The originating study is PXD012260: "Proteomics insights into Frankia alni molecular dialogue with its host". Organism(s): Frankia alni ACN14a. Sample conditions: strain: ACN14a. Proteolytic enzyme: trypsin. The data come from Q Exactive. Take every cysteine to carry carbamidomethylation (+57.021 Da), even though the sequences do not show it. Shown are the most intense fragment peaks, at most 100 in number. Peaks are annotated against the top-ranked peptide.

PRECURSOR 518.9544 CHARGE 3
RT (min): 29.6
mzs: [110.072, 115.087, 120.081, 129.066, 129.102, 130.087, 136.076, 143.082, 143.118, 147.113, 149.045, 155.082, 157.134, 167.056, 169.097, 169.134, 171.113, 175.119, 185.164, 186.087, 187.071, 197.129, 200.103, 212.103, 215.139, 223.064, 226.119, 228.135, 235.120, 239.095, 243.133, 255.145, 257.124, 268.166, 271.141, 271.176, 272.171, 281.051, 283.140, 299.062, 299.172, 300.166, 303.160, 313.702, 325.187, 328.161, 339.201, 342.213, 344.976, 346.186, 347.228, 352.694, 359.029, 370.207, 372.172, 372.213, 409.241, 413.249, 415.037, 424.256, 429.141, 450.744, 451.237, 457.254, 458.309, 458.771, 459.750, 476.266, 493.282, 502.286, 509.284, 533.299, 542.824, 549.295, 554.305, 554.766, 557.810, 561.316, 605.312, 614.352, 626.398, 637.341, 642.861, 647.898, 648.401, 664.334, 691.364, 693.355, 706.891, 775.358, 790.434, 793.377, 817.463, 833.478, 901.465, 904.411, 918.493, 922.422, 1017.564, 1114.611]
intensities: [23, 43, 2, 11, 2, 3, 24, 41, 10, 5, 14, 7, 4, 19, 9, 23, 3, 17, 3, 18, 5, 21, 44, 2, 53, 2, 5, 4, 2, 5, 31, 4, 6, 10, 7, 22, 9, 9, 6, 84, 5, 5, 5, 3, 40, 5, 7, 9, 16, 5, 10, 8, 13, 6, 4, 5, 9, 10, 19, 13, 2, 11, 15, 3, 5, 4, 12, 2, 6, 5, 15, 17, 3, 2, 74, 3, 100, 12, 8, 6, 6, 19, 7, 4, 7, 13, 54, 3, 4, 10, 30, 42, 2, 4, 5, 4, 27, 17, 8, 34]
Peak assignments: 175.119 (y1 +R); 272.171 (y2 +P); 457.254 (y4 +NA); 554.305 (y5 +P); 691.364 (y6 +H); 346.186 (y6++); 790.434 (y7 +V); 918.493 (y8 +Q); 459.750 (y8++); 1017.564 (y9 +V); 509.284 (y9++); 1114.611 (y10 +P); 557.810 (y10++); 614.352 (y11++ +L); 642.861 (y12++ +G); 706.891 (y14++ +GA); 143.082 (b2 +AA); 200.103 (b3 +G); 271.141 (b4 +A); 328.161 (b5 +G); 255.145 (y2-NH3); 901.465 (y8-NH3); 451.237 (y8-NH3++); 549.295 (y10-NH3++); 115.087 (a2); 300.166 (a5); 129.066 (int(AG)); 143.118 (int(GL-CO)); 169.097 (int(AP)); 169.134 (int(PV-CO)); 171.113 (int(GL)); 186.087 (int(NA)); 197.129 (int(PV)); 212.103 (int(PN)); 228.135 (int(VQ)); 235.120 (int(HP)); 257.124 (int(AGAG)); 268.166 (int(GLP)); 283.140 (int(PNA)); 299.172 (int(GAGL)); 325.187 (int(PVQ)); 339.201 (int(AGLP)); 424.256 (int(PVQV)); 561.316 (int(PVQVH)); 110.072 (H immonium)
Call: AAGAGLPVQVHPNAPR
Confidence: very strong
Mass error: -0.8 ppm | Explained intensity: 57% | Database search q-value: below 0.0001 | Protein: Glycosyl transferase (FRAAL1236, Q0RRC3) | Protein positions: 401-416 | Measured neutral mass: 1553.841 Da